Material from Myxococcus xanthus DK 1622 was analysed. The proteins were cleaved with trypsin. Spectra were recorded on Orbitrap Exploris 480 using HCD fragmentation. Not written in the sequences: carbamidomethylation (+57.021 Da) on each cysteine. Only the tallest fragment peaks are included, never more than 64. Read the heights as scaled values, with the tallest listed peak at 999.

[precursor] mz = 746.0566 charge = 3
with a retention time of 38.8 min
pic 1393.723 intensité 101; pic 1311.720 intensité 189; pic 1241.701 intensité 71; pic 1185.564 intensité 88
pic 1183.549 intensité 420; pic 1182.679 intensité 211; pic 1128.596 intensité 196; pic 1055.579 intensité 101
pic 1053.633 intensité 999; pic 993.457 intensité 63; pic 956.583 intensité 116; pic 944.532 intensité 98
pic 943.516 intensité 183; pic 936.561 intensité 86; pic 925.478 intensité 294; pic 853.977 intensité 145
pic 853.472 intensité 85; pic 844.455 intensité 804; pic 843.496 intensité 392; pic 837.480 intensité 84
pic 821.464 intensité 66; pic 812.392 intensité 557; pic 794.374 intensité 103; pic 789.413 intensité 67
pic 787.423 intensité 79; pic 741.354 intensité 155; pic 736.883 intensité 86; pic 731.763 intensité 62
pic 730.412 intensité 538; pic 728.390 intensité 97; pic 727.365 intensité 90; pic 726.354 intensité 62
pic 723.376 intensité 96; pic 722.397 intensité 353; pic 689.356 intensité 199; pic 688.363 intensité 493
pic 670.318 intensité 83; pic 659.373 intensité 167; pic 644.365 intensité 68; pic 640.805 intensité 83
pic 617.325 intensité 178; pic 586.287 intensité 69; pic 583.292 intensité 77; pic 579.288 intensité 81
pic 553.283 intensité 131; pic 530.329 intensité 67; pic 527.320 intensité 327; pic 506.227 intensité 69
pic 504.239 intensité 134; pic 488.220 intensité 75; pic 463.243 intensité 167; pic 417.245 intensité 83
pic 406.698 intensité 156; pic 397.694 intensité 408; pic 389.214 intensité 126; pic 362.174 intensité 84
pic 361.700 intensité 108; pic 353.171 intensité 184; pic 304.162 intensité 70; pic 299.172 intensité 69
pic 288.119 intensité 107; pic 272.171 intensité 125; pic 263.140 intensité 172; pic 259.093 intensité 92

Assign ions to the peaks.
304.16 [y_2 +ER]; 417.25 [y_3 +I]; 530.33 [y_4 +L]; 659.37 [y_5 +E]; 730.41 [y_6 +A]; 843.50 [y_7 +I]; 956.58 [y_8 +L]; 1053.63 [y_9 +P]; 527.32 [y_9(2+)]; 1182.68 [y_10 +E]; 1311.72 [y_11 +E]; 741.35 [b_8]; 812.39 [b_9 +A]; 406.70 [b_9(2+)]; 925.48 [b_10 +L]; 463.24 [b_10(2+)]; 1183.55 [b_12 +EE]; 640.81 [b_13(2+) +P]; 789.41 [b_16(2+) +LIA]; 362.17 [b_8-18(2+)]; 794.37 [b_9-18]; 397.69 [b_9-18(2+)]; 259.09 [EE internal]

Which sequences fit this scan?
HGTSGLSTALEEPLIAELIER
Assignment confidence: 90%

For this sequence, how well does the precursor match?
The calculated m/z is 746.0655, so the error is -11.9 ppm.

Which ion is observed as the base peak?
The identity of the m/z 1053.633 peak is y_9: the last 9 residues (PLIAELIER), charge 1+.

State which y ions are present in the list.
y2, y3, y4, y5, y6, y7, y8, y9, y10 and y11.

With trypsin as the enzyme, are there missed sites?
No missed sites.